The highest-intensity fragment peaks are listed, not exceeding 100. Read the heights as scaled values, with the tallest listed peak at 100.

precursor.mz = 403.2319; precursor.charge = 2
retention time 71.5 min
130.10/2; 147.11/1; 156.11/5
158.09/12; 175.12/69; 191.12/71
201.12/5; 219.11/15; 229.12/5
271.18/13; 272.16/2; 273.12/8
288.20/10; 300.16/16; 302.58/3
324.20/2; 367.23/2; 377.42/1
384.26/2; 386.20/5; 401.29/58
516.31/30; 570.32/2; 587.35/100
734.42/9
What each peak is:
| m/z | ion |
|---|---|
| 158.09 | y1-NH3 |
| 175.12 | y1 |
| 191.12 | a2 |
| 201.12 | int(DL-CO) |
| 219.11 | b2 |
| 229.12 | int(DL) |
| 271.18 | y2-NH3 |
| 288.20 | y2 |
| 300.16 | int(ADL) |
| 384.26 | y3-NH3 |
| 401.29 | y3 |
| 516.31 | y4 |
| 570.32 | y5-NH3 |
| 587.35 | y5 |
| 734.42 | y6 |
Possible sequences:
* AFADLLR | 0.99
Formula: C37H60N10O10 | Calculated mass: 804.4494 Da | Error: -0.2 ppm | Intensity explained: 93% | Bonds covered: 6 of 6 | Protein's organism: Cajanus cajan

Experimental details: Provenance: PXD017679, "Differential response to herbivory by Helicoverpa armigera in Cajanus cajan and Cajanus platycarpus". Organism(s): Cajanus cajan. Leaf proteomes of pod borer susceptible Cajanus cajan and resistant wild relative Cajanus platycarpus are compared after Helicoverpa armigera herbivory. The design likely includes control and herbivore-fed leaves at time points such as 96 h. Experimental condition: material: leaf. The peptides result from digestion with trypsin. The experiment used Q Exactive HF as its mass spectrometer.